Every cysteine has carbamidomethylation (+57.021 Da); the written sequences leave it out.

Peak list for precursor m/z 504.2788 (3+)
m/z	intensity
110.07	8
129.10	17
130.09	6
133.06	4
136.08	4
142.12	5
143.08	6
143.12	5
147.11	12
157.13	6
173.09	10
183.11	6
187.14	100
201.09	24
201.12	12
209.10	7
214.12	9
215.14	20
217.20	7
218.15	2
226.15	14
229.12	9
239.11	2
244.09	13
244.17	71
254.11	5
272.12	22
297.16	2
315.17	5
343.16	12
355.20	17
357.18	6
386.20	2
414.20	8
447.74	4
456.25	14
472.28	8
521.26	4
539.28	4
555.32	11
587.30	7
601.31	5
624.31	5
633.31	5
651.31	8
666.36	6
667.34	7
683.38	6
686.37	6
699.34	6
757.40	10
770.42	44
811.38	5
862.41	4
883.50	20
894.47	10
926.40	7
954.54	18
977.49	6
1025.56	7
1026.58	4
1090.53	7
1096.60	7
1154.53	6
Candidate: TLAEAAAISQVTHAK
Confidence in the match: 0.99
PTMs: none | Elemental formula: C65H111N19O22 | Calculated mass: 1509.8151 Da | Error: -0.4 ppm | Explained intensity: 57% | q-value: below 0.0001 | Protein: ATP-dependent Clp protease ATP-binding subunit (IGS65_006955, A0AAX1K1P5) | Position in protein: 91-105 | Precursor neutral mass: 1509.815 Da
Peak identities: y1+ at 147.11 | y2+ at 218.15 | y4+ at 456.25 | y5+ at 555.32 | y6+ at 683.38 | y7+ at 770.42 | y8+ at 883.50 | y9+ at 954.54 | y11+ at 1096.60 | b2+ at 215.14 | y1-H2O+ at 129.10 | y1-NH3+ at 130.09 | y2-NH3+ at 201.12 | y6-NH3+ at 666.36 | b6-H2O+ at 539.28 | a2+ at 187.14 | int. AA at 143.08 | int. AE-CO at 173.09 | int. AE at 201.09 | int. HA at 209.10 | int. AAA at 214.12 | int. TH at 239.11 | int. AEA-H2O at 254.11 | int. AEA at 272.12 | int. SQV-H2O at 297.16 | int. SQV at 315.17 | int. AEAA at 343.16 | imm. H at 110.07
Apparently also in the isolation window: IDQLM[Oxidation]HAVDVEPK (3+), giving b2+ at 229.12 | y2+ at 244.17 | b3+ at 357.18 | y4+ at 472.28 | y5+ at 587.30 | y6+ at 686.37 | y7+ at 757.40 | y8+ at 894.47

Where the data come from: Species: Streptococcus mutans serotype C. The sample: material: cytoplasmic membrane; medium: Terleckyj defined medium; genotype: srtA deletion. Digest: trypsin. The mass spectrometer was Q Exactive HF.